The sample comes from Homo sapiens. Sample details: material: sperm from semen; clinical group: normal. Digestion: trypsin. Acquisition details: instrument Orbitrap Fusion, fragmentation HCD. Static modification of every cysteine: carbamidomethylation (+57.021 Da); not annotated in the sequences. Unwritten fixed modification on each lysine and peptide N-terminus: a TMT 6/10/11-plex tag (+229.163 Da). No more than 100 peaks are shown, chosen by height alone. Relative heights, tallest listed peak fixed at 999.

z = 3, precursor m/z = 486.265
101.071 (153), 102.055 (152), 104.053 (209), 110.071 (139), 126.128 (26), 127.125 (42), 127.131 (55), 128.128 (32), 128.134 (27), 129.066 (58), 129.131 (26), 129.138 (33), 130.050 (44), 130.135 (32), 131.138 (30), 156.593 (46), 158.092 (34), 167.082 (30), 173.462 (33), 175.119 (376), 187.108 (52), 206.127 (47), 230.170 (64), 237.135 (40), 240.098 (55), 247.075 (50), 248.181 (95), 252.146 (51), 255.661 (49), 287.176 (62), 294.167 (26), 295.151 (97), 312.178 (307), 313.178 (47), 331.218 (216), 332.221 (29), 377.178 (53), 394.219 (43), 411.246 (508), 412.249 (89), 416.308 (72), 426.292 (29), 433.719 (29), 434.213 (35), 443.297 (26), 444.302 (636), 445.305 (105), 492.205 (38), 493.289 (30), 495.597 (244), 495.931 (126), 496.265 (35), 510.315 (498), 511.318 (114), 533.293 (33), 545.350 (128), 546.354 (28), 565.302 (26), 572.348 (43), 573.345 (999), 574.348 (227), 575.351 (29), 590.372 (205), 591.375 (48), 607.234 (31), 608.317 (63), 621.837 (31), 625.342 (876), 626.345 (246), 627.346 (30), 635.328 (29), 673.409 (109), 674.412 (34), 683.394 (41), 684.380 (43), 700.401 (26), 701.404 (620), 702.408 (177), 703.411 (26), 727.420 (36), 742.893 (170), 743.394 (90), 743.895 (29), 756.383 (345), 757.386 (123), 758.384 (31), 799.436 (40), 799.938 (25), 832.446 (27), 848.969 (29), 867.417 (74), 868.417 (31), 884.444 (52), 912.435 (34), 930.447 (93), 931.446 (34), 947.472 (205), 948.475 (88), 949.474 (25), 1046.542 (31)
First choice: TLEQMDVVHR (prob. 0.99)
Modifications: only the fixed ones
Monoisotopic mass: 1455.7707 Da
Bonds covered: 9 of 9
Neutral mass: 1455.773 Da
Order not shown by the fragments: none
Annotation: imm(Q) (101.071), imm(E) (102.055), imm(M) (104.053), imm(H) (110.071), tag reporter (126.128), tag reporter (127.125), tag reporter (127.131), tag reporter (128.128), tag reporter (128.134), tag reporter (129.131), tag reporter (129.138), tag reporter (130.135), tag reporter (131.138), y(2) 2+ (156.593), y(1)-NH3 (158.092), y(1) (175.119), y(3) 2+ (206.127), tag ion (230.170), internal VH (237.135), internal MD (247.075), y(4) 2+ (255.661), y(2)-H2O (294.167), y(2)-NH3 (295.151), y(2) (312.178), y(2) 13C (313.178), b(1) (331.218), b(1) 13C (332.221), y(3)-NH3 (394.219), y(3) (411.246), y(3) 13C (412.249), a(2) (416.308), b(2)-H2O (426.292), y(7)-H2O 2+ (433.719), y(7)-NH3 2+ (434.213), b(2) (444.302), b(2) 13C (445.305), y(4)-NH3 (493.289), y(4) (510.315), y(4) 13C (511.318), a(3) (545.350), a(3) 13C (546.354), b(3) (573.345), b(3) 13C (574.348), b(3) 13C2 (575.351), y(5)-NH3 (608.317), y(5) (625.342), y(5) 13C (626.345), y(5) 13C2 (627.346), a(4) (673.409), a(4) 13C (674.412), b(4)-H2O (683.394), b(4)-NH3 (684.380), b(4) (701.404), b(4) 13C (702.408), b(4) 13C2 (703.411), y(6) (756.383), y(6) 13C (757.386), y(6) 13C2 (758.384), b(5) (832.446), y(7)-NH3 (867.417), y(7)-NH3 13C (868.417), y(7) (884.444), b(6)-NH3 (930.447), b(6)-NH3 13C (931.446), b(6) (947.472), b(6) 13C (948.475), b(6) 13C2 (949.474), b(7) (1046.542)